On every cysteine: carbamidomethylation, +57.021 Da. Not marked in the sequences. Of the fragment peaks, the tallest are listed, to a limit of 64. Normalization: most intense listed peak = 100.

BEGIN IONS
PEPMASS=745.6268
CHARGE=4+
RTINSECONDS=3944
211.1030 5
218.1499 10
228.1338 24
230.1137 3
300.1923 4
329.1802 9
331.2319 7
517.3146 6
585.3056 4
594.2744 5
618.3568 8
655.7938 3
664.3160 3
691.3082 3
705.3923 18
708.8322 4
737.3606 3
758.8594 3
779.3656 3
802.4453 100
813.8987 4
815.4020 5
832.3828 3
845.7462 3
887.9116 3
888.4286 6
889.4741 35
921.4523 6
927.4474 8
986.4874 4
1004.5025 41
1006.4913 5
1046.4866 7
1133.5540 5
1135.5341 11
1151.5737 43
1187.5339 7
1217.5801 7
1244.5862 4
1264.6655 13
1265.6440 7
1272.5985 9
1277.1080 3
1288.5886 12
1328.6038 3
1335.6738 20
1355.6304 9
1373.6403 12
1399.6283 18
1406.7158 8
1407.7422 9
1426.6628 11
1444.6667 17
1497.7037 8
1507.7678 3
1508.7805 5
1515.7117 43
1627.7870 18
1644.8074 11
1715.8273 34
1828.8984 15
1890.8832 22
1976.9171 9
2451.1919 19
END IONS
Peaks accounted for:
ion	m/z
y2	218.15
y3	331.23
y4	517.31
y5	618.36
y6	705.39
y7	802.45
y8	889.47
y9	1004.50
y10	1151.57
y11	1264.67
y13	1406.72
y14	1507.77
y23	2451.19
b3	300.19
b13	1335.67
b16	1644.81
b17	1715.83
b18	1828.90
b26^3	921.45
y9-H2O	986.49
y10-H2O	1133.55
y23-NH3^2	1217.58
b16-NH3	1627.79
b16-H2O^2	813.90
internal-VQ	228.13
internal-QT	230.11
internal-VQT	329.18
internal-PSTWL	585.31
y14 iso1	1508.78
Hits:
  TVVQTPTHDGGIEHTAALFDSPSTWLAK (very high)
Chemical formula: C133H203N35O43 | Monoisotopic mass: 2978.4774 Da | Share of listed intensity explained: 63% | Bonds covered: 16 of 27 | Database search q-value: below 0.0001 | Source protein: Nudix hydrolase domain-containing protein (SMACR_04911, A0A8S8ZLJ3) | Position in protein: 273-300 | Organism: Sordaria macrospora

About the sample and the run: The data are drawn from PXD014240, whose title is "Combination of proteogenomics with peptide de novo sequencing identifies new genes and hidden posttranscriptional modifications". Sample source (organism): Sordaria macrospora. Sample details: strain: R19027 (wild type); genotype: wild type; genome: PRJNA391581; material: mycelium; time: 7 days; medium: BMM liquid medium; method: trypsin digestion, pH 8. The proteins underwent trypsin digestion.